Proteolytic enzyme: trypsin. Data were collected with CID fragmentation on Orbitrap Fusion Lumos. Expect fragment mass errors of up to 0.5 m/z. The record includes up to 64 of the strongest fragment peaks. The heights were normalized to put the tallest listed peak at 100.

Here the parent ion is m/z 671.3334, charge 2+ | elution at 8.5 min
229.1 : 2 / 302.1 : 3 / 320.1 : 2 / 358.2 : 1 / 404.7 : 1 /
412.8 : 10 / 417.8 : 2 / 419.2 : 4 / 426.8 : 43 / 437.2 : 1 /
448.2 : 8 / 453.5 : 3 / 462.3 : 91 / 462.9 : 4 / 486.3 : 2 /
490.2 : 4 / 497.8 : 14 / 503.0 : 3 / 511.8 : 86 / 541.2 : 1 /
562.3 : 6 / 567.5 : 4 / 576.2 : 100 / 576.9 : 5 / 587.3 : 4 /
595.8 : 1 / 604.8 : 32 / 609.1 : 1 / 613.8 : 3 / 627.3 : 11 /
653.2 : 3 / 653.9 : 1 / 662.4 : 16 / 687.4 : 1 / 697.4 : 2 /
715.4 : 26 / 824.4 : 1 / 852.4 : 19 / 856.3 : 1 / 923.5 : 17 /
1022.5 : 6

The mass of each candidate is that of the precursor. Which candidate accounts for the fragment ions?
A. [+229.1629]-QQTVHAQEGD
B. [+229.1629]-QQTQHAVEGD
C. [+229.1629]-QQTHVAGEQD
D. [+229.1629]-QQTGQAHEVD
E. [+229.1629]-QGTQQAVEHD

Choice B, [+229.1629]-QQTQHAVEGD. b and y ions matched: 10 for A, 17 for B, 7 for C, 5 for D and 2 for E.

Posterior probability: 99%
Peak labels: 302.1 = y3-H2O, 320.1 = y3, 358.2 = b1, 419.2 = y4, 426.8 = b5 2+, 462.3 = b6 2+, 486.3 = b2, 490.2 = y5, 511.8 = b7 2+, 576.2 = b8 2+, 587.3 = b3, 604.8 = b9 2+, 627.3 = y6, 662.4 = precursor-H2O 2+, 697.4 = b4-H2O, 715.4 = b4, 852.4 = b5, 923.5 = b6, 1022.5 = b7